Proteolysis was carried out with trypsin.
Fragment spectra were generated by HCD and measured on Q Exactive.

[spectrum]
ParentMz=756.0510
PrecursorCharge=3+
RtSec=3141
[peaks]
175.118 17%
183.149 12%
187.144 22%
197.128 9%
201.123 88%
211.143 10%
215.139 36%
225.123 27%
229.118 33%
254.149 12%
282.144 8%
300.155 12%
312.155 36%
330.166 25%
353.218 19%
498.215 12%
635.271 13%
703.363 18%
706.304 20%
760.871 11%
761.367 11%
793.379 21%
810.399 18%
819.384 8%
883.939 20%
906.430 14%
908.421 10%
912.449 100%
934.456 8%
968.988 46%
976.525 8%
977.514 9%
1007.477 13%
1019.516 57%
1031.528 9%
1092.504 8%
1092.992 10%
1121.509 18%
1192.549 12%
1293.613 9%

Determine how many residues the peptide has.
19 residues long.

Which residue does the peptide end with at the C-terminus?
It is arginine (R).

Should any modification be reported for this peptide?
None.

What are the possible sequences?
1. DITLGFVDLLRDDFVEQDR	99%

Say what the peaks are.
m/z 175.118: y1
m/z 187.144: int. IT-CO
m/z 197.128: int. IT-H2O
m/z 201.123: a2
m/z 215.139: int. IT
m/z 229.118: b2
m/z 312.155: b3-H2O
m/z 330.166: b3
m/z 703.363: y11++
m/z 760.871: y12++
m/z 761.367: y12++ isotope
m/z 793.379: y6
m/z 810.399: y13++
m/z 883.939: y14++
m/z 908.421: y7
m/z 912.449: y15++
m/z 968.988: y16++
m/z 1019.516: y17++

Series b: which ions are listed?
b2 and b3.